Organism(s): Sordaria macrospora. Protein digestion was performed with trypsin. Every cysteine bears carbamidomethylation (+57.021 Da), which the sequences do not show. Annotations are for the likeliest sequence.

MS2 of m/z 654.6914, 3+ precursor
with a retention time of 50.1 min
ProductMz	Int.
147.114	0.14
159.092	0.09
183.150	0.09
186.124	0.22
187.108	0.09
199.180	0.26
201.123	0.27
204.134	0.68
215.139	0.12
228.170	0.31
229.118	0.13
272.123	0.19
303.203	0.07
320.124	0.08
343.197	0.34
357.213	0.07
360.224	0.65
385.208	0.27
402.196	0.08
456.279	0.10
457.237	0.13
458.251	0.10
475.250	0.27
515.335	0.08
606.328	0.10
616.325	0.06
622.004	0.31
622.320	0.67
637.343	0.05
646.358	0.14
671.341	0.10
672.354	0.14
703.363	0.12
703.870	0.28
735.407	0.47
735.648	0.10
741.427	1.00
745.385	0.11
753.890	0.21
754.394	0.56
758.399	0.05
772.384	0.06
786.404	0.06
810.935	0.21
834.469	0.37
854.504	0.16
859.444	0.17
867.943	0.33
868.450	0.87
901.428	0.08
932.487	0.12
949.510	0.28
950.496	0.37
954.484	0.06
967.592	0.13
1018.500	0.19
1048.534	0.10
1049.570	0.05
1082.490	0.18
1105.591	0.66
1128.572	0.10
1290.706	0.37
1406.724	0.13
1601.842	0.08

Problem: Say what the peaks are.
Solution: 147.114: y1 +K; 204.134: y2 +G; 303.203: y3 +V; 360.224: y4 +G; 475.250: y5 +D; 622.320: y6 +F; 735.407: y7 +I; 834.469: y8 +V; 949.510: y9 +D; 1105.591: y11 +GV; 1290.706: y13 +GK; 703.363: y14^2+ +N[Deamidated]; 753.890: y15^2+ +T; 867.943: y17^2+ +DI; 228.170: b2 +VK; 343.197: b3 +D; 456.279: b4 +I; 672.354: b6 +TN[Deamidated]; 1128.572: b11; 186.124: y2-18; 187.108: y2-17; 457.237: y5-18; 932.487: y9-17; 637.343: y13-17^2+; 745.385: y15-17^2+; 1601.842: y16-18; 859.444: y17-17^2+; 201.123: int(DI-28); 215.139: int(IT); 229.118: int(DI); 272.123: int(GVD); 320.124: int(FDG); 357.213: int(KDI); 402.196: int(TN[Deamidated]GK)

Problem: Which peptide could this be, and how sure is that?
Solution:
1. VKDITN[Deamidated]GKGVDVIFDGVGK | 0.98

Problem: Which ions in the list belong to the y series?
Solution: y1, y2, y3, y4, y5, y6, y7, y8, y9, y11, y13, y14, y15 and y17.